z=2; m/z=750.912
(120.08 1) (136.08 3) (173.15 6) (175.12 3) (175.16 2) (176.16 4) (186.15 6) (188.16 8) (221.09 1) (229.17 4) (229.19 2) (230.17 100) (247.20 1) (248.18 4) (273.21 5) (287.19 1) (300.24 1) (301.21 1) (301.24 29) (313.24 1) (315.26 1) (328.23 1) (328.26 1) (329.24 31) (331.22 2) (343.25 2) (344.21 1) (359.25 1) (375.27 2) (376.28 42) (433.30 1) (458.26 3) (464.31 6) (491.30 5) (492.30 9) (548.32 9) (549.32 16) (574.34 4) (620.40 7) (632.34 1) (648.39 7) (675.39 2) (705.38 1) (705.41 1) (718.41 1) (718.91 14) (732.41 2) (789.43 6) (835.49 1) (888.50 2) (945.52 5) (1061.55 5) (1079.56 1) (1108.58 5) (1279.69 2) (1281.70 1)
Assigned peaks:
376.28,y1 +K(+229.16)
491.30,y2 +D
329.24,b1 +(+229.16)-V
492.30,b2 +Y
549.32,b3 +G
648.39,b4 +V
705.41,b5 +G
359.25,y1-NH3
574.34,y3-CH4SO
675.39,y4-CH4SO
732.41,y5-CH4SO
789.43,y6-CH4SO
888.50,y7-CH4SO
945.52,y8-CH4SO
1108.58,y9-CH4SO
1061.55,b9-CH4SO
301.24,a1
464.31,a2
620.40,a4
718.91,precursor-CH4SO++
136.08,immonium Y
230.17,whole tag
What it could be:
  (+229.16)-VYGVGGTM(+15.99)DK(+229.16) [0.99]
Modifications: a TMT 6/10/11-plex tag on the N-terminus, oxidation on M8 and a TMT 6/10/11-plex tag on K10; Theoretical neutral mass: 1499.8060 Da; Bond coverage: 7 of 9; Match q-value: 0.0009; Taxon: Emiliania huxleyi; Precursor neutral mass: 1499.809 Da

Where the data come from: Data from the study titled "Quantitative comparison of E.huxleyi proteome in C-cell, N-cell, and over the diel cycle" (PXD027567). The sample analysed here came from Emiliania huxleyi. Digestion was done with trypsin. Fragmentation was carried out by HCD, with Q Exactive HF as the instrument.